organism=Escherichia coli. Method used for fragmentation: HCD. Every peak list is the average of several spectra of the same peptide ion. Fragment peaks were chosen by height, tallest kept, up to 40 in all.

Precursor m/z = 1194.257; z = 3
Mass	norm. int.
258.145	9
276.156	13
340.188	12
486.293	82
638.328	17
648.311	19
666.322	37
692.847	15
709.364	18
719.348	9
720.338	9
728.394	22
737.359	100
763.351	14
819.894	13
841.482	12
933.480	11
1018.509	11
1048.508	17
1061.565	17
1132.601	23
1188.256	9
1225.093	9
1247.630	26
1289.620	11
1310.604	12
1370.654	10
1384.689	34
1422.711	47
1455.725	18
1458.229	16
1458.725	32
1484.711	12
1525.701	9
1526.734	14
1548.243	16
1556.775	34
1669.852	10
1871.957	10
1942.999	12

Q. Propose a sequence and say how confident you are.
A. IENATHAPVDFDTNIATTITAHDAGYINQPLEK (confidence 99%)

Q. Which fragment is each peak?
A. 258.145 y2-H2O, 276.156 y2, 340.188 int. PLE, 486.293 y4, 638.328 a6, 648.311 b6-H2O, 666.322 b6, 692.847 y12 2+, 709.364 a7, 719.348 b7-H2O, 720.338 b7-NH3, 728.394 y6, 737.359 b7, 763.351 b14 2+, 819.894 b15 2+, 841.482 y7, 933.480 b9, 1048.508 b10, 1061.565 y9, 1132.601 y10, 1188.256 p-H2O 3+, 1225.093 b23 2+, 1247.630 y11, 1310.604 b12, 1370.654 b26 2+, 1384.689 y12, 1422.711 y26 2+, 1455.725 y13, 1458.229 y27 2+, 1458.725 y27 2+ 13C, 1525.701 b14, 1548.243 b29 2+, 1556.775 y14, 1669.852 y15, 1871.957 y17, 1942.999 y18

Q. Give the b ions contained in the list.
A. b6, b7, b9, b10, b12, b14, b15, b23, b26 and b29.

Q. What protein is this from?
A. PFL-like enzyme TdcE (tdcE, P42632), residues 68 to 100.